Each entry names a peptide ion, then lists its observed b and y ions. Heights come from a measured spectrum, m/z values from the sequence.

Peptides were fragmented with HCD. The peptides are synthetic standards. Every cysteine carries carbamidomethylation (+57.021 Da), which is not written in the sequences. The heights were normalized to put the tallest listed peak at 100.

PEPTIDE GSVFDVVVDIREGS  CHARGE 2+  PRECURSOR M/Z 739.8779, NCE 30
106.050 / 2 "y1", 145.061 / 3 "b2", 244.129 / 20 "b3", 391.198 / 6 "b4"
448.215 / 24 "y4", 506.225 / 15 "b5", 561.299 / 68 "y5", 605.293 / 16 "b6"
676.326 / 48 "y6", 704.361 / 8 "b7", 775.394 / 78 "y7", 874.463 / 100 "y8"
973.531 / 36 "y9", 1088.558 / 45 "y10", 1187.642 / 4 "b11", 1235.627 / 28 "y11"

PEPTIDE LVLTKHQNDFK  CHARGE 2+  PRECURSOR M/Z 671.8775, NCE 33
147.113 / 33 "y1", 213.160 / 100 "b2", 294.181 / 92 "y2", 326.244 / 16 "b3"
394.688 / 4 "y6^2", 409.208 / 7 "y3", 427.292 / 14 "b4", 458.735 / 11 "y7^2"
509.259 / 25 "y8^2", 523.251 / 17 "y4", 525.291 / 8 "b9^2", 555.386 / 5 "b5"
565.801 / 76 "y9^2", 598.825 / 6 "b10^2", 615.336 / 23 "y10^2", 651.310 / 25 "y5"
692.445 / 2 "b6", 788.369 / 85 "y6", 820.504 / 4 "b7", 916.464 / 30 "y7"
934.547 / 3 "b8", 1017.511 / 49 "y8", 1049.574 / 33 "b9", 1130.595 / 53 "y9"
1196.642 / 6 "b10", 1229.664 / 3 "y10"

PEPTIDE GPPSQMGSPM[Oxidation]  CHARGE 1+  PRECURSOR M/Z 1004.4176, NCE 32
155.081 / 31 "b2", 166.053 / 8 "y1", 252.134 / 14 "b3", 263.106 / 100 "y2"
339.166 / 12 "b4", 350.138 / 17 "y3", 467.225 / 36 "b5", 538.200 / 10 "y5"
598.265 / 64 "b6", 655.287 / 32 "b7", 742.319 / 78 "b8", 850.343 / 16 "y8"
947.396 / 11 "y9"